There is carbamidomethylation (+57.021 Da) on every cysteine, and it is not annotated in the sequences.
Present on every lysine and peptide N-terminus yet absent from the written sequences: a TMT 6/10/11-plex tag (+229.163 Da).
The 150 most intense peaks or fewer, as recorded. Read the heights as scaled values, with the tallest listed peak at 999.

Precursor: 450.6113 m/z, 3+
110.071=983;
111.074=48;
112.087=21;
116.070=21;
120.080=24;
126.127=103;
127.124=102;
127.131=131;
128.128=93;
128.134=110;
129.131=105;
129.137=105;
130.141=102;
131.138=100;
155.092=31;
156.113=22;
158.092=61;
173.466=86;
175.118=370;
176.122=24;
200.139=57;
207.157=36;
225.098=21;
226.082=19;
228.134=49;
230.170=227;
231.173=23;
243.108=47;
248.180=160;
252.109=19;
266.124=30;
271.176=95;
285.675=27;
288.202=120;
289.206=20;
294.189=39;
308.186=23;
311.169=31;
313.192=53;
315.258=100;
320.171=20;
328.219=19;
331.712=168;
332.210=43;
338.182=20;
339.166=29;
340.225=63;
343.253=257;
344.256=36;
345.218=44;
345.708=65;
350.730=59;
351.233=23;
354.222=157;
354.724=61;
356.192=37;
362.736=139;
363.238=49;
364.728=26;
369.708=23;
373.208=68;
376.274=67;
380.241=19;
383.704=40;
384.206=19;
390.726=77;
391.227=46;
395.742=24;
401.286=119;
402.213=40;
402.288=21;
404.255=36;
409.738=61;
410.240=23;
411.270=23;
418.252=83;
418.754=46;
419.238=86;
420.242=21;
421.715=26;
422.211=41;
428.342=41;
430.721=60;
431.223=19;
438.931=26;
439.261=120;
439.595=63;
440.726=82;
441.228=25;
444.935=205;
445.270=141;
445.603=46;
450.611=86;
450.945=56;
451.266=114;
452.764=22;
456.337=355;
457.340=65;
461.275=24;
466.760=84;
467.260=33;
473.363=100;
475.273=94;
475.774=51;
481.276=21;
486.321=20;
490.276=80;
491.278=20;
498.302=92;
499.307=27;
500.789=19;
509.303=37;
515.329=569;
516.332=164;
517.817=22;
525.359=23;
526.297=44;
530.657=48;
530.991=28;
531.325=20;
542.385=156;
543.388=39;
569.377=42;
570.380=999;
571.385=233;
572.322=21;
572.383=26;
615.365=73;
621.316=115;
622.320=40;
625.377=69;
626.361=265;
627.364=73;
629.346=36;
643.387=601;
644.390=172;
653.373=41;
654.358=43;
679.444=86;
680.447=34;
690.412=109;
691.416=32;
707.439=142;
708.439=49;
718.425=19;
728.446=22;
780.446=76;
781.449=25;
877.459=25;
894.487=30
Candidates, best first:
  LLNHQNILR [99%]
Mods: only the fixed ones
Molecular formula: C57[13C]4H105N18[15N]O15
Error: -1.6 ppm
Explained intensity: 74%
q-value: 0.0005
Protein match: Serine/threonine-protein kinase BUR1 (CTHT_0028110, G0S7H0)
Protein positions: 91-99
Order taken from the database: none
Assignments: 175.118 is y1, 288.202 is y2, 401.286 is y3, 515.329 is y4, 643.387 is y5, 780.446 is y6, 390.726 is y6++, 894.487 is y7, 343.253 is b1, 456.337 is b2, 570.380 is b3, 707.439 is b4, 354.222 is b4++, 418.252 is b5++, 475.273 is b6++, 158.092 is y1-NH3, 271.176 is y2-NH3, 498.302 is y4-NH3, 626.361 is y5-NH3, 877.459 is y7-NH3, 690.412 is b4-NH3, 345.218 is b4-H2O++, 345.708 is b4-NH3++, 409.738 is b5-NH3++, 466.760 is b6-NH3++, 315.258 is a1, 428.342 is a2, 542.385 is a3, 679.444 is a4, 444.935 is parent-NH3+++, 450.611 is parent+++, 200.139 is int LN-CO, 228.134 is int LN, 243.108 is int QN, 252.109 is int NH, 266.124 is int HQ, 356.192 is int QNI, 110.071 is H immonium, 112.087 is R-NH3 immonium, 230.170 is tag ion, 126.127 is reporter, 127.124 is reporter, 127.131 is reporter, 128.128 is reporter, 128.134 is reporter, 129.131 is reporter, 129.137 is reporter, 130.141 is reporter, 131.138 is reporter, 111.074 is H immonium iso1, 176.122 is y1 iso1, 231.173 is tag ion iso1, 289.206 is y2 iso1, 344.256 is b1 iso1, 354.724 is b4++ iso1, 391.227 is y6++ iso1, 402.288 is y3 iso1, 410.240 is b5-NH3++ iso1, 418.754 is b5++ iso1, 445.270 is parent-NH3+++ iso1, 445.603 is parent-NH3+++ iso2, 450.945 is parent+++ iso1, 457.340 is b2 iso1, 467.260 is b6-NH3++ iso1, 475.774 is b6++ iso1, 499.307 is y4-NH3 iso1, 516.332 is y4 iso1, 543.388 is a3 iso1, 571.385 is b3 iso1, 572.383 is b3 iso2, 627.364 is y5-NH3 iso1, 644.390 is y5 iso1, 680.447 is a4 iso1, 691.416 is b4-NH3 iso1, 708.439 is b4 iso1, 781.449 is y6 iso1

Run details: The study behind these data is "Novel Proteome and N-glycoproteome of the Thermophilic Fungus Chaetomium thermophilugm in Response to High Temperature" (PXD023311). Sample origin: Thermochaetoides thermophila. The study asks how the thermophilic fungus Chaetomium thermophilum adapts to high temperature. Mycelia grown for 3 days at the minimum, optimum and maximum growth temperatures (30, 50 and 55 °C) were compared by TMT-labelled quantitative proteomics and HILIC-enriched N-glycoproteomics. Sample details: strain: CGMCC 3.17990; material: mycelium; medium: CCM medium; time: 3 days growth; temperature: 30, 50 and 55 °C mixed in one TMT set; fraction: 16. Proteolytic enzyme: trypsin. Instrument used: Q Exactive Plus. Fragmentation used: HCD.